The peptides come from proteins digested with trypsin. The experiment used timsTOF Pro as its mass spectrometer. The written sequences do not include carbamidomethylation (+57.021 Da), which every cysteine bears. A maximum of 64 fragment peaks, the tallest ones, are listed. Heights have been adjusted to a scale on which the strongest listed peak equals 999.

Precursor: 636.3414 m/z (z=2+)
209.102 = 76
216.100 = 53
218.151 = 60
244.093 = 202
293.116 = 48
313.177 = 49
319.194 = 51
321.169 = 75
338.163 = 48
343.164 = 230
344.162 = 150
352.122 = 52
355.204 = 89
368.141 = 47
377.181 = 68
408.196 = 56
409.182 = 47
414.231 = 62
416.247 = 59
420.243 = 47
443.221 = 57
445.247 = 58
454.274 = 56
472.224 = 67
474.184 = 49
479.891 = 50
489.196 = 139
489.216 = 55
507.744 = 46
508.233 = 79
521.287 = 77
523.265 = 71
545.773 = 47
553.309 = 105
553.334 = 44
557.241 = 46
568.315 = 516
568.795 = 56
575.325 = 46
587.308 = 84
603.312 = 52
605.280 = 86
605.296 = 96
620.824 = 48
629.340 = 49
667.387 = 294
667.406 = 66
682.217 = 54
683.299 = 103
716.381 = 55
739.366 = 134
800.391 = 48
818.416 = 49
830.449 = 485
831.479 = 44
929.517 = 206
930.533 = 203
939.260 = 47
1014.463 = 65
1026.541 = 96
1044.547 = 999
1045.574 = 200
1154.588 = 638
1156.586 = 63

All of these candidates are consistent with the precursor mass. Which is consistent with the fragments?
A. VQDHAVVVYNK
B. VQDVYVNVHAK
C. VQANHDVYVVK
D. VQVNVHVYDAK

Best fit: B
The counts of b and y ions that match are 3 for A, 11 for B, 1 for C and 2 for D.

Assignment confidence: 99%
Labelled peaks: y2 = 218.151, y3 = 355.204, y4 = 454.274, y5 = 568.315, y6 = 667.387, y7 = 830.449, y8 = 929.517, y9 = 1044.547, b3 = 343.164, b5 = 605.296, b7 = 818.416, y9-18 = 1026.541, y10-18 = 1154.588, b7-18 = 800.391, HA internal = 209.102, QD internal = 244.093, YVN internal = 377.181